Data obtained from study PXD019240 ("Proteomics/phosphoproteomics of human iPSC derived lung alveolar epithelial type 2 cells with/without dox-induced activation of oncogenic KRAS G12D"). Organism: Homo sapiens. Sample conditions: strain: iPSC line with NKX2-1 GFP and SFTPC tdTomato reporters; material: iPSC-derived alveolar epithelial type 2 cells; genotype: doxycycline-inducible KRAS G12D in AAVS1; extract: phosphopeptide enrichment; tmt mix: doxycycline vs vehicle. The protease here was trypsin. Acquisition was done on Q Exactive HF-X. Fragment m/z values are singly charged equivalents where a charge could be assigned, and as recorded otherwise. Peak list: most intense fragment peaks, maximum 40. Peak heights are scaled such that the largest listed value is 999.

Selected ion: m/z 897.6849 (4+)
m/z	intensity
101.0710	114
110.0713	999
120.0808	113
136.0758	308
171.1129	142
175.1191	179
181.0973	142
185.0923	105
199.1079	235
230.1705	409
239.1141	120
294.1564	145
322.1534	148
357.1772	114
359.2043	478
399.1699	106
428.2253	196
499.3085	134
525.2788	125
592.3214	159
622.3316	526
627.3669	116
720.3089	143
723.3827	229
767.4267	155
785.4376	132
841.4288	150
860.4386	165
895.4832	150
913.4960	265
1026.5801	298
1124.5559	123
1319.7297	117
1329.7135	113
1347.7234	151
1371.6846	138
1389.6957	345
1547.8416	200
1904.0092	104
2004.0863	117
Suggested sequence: [TMT6plex]-S[Phospho]LSQGTQLPSHVTPTTGVPTMSLHTPPS[Phospho]PSR
Confidence: toss-up, 60%
Alternative assignments: [TMT6plex]-SLS[Phospho]QGTQLPSHVTPTTGVPTMSLHTPPS[Phospho]PSR (long shot, 35%)
Too few site-determining ions to place the modification firmly.
Observed mass: 3586.710 Da
Identified fragments for the leading candidate: immonium Q at 101.0710 | immonium H at 110.0713 | int TP-CO at 171.1129 | y1 at 175.1191 | int TP-H2O at 181.0973 | int PS at 185.0923 | int TP at 199.1079 | tag ion at 230.1705 | int HT at 239.1141 | int PSH at 322.1534 | int PTTG at 357.1772 | y3 at 359.2043 | y4-H3PO4 at 428.2253 | b3-H3PO4 at 499.3085 | y5-H3PO4 at 525.2788 | y6-H3PO4 at 622.3316 | b4-H3PO4 at 627.3669 | y6 at 720.3089 | y7-H3PO4 at 723.3827 | b6-H3PO4 at 785.4376 | y8-H3PO4 at 860.4386 | b7-H3PO4 at 913.4960 | b8-H3PO4 at 1026.5801 | b8 at 1124.5559 | b11-H3PO4 at 1347.7234 | y13-H3PO4 at 1389.6957 | b13-H3PO4 at 1547.8416 | b17-H3PO4 at 1904.0092